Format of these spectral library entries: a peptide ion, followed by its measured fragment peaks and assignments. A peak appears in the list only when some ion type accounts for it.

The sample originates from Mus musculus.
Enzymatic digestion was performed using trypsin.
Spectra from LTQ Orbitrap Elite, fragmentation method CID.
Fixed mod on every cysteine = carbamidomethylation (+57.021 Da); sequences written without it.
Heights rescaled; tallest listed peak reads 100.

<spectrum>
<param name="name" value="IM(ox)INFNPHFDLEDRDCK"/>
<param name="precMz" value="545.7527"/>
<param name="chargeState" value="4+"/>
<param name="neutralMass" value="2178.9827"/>
<Mz>228.135 261.127 307.143 347.152 374.211 387.162 468.216 477.881 517.482 517.733 529.753 530.004 530.254 564.918 599.263 602.934 623.286 625.289 640.628 667.792 689.639 716.319 744.350 744.852 749.362 773.341 846.876 847.375 903.894</Mz>
<height>4 21 39 27 5 4 17 11 5 5 18 36 23 5 8 20 8 51 100 4 25 19 8 8 4 7 16 18 11</height>
<ann>"int IN" "b2" "y2" "y5²⁺" "b3" "int DRD" "y7²⁺" "y11³⁺" "y16⁴⁺" "y16⁴⁺ M+1" "precursor-CH4SO⁴⁺" "precursor-CH4SO⁴⁺ M+1" "precursor-CH4SO⁴⁺ M+2" "y13³⁺" "y9²⁺" "y14³⁺" "b10²⁺" "b15³⁺" "y15³⁺" "y10²⁺" "y16³⁺" "y11²⁺" "b12²⁺" "b12²⁺ M+1" "b6" "y12²⁺" "y13²⁺" "y13²⁺ M+1" "y14²⁺"</ann>
</spectrum>
Estimated probability: 0.99

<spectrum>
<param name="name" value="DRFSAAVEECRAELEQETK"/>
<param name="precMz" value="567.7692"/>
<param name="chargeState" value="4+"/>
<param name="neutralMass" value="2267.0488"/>
<Mz>315.653 324.659 365.188 374.194 429.710 438.715 441.204 464.885 494.227 503.235 505.261 507.899 540.923 545.592 552.289 577.273 583.252 588.606 632.304 634.305 648.310 661.299 674.306 687.820 688.317 696.825 707.990 747.381 752.341 761.345 801.870 810.881 817.885 846.399 876.425 882.401</Mz>
<height>1 7 3 31 3 19 2 5 2 12 6 22 21 4 3 9 1 4 25 8 42 2 2 3 3 45 3 26 10 100 1 13 3 2 5 1</height>
<ann>"b6-H2O²⁺" "b6²⁺" "b7-H2O²⁺" "b7²⁺" "b8-H2O²⁺" "b8²⁺" "b11³⁺" "b12³⁺" "b9-H2O²⁺" "b9²⁺" "y4" "b13³⁺" "y13³⁺" "b14³⁺" "y9²⁺" "b5" "b10²⁺" "b15³⁺" "y10²⁺" "y5" "b6" "b11²⁺" "b17³⁺" "b12-H2O²⁺" "b12-H2O²⁺ M+1" "b12²⁺" "b18³⁺" "b7" "b13-H2O²⁺" "b13²⁺" "y13-H2O²⁺" "y13²⁺" "b14²⁺" "y14²⁺" "b8" "b15²⁺"</ann>
</spectrum>
Estimated probability: 0.99

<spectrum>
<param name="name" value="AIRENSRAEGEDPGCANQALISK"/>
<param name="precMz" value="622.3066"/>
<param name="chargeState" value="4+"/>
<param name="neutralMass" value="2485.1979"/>
<Mz>234.145 347.229 387.229 422.748 460.313 475.896 494.250 494.903 495.237 502.763 531.350 548.246 571.288 571.926 572.260 579.801 607.302 609.939 652.626 659.409 664.813 676.305 714.000 741.851 751.695 752.028 756.427 773.452 780.705 821.866 844.489 857.384 914.410 1004.520 1013.956 1061.978 1070.496</Mz>
<height>26 29 7 10 16 5 3 10 10 10 23 23 6 10 12 15 5 6 28 13 54 34 46 31 66 100 6 35 16 25 36 14 3 5 7 3 15</height>
<ann>"y2" "y3" "y7²⁺" "y8²⁺" "y4" "b13³⁺" "y9-NH3²⁺" "b14³⁺" "b14³⁺ M+1" "y9²⁺" "y5" "b15³⁺" "y11-NH3²⁺" "b16³⁺" "b16³⁺ M+1" "y11²⁺" "b11²⁺" "b17³⁺" "b18³⁺" "y6" "b12²⁺" "b19³⁺" "b20³⁺" "b14²⁺" "b21³⁺" "b21³⁺ M+1" "y7-NH3" "y7" "b22³⁺" "b15²⁺" "y8" "b16²⁺" "b17²⁺" "y9" "b19²⁺" "b20-NH3²⁺" "b20²⁺"</ann>
</spectrum>
Estimated probability: 0.99